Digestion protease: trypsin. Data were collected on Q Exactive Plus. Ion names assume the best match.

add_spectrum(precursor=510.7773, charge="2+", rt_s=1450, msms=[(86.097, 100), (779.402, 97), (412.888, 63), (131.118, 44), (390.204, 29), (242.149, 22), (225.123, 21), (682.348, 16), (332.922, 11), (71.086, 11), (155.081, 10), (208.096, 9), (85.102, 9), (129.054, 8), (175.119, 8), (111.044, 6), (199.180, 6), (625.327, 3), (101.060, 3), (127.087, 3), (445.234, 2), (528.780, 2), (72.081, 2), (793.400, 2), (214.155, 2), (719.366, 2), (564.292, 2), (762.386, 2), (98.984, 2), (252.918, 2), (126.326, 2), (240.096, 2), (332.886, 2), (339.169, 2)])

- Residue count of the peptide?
  It contains 9 residues.

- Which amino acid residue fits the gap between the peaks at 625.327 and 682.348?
  Gap of 57.021 observed, consistent with residue mass 57.021 for glycine (G).

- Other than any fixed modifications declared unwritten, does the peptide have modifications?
  The answer is no.

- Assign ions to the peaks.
  86.097 -> immonium L/I, 127.087 -> int. PG-CO, 155.081 -> int. PG, 175.119 -> y1, 214.155 -> a2, 225.123 -> b2-NH3, 242.149 -> b2, 390.204 -> y7^2, 625.327 -> y5, 682.348 -> y6, 779.402 -> y7

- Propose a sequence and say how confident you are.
  - LQPGLSSYR: 95%

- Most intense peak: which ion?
  m/z 86.097 is identified as immonium L/I, representing the immonium ion of leucine or isoleucine.

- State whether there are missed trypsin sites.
  None were missed.

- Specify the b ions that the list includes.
  b2.

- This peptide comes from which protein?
  Neutral alpha-glucosidase AB (XELAEV_18022257mg, A0A974D4G3), residues 110 to 118 (shared; other genes: 1).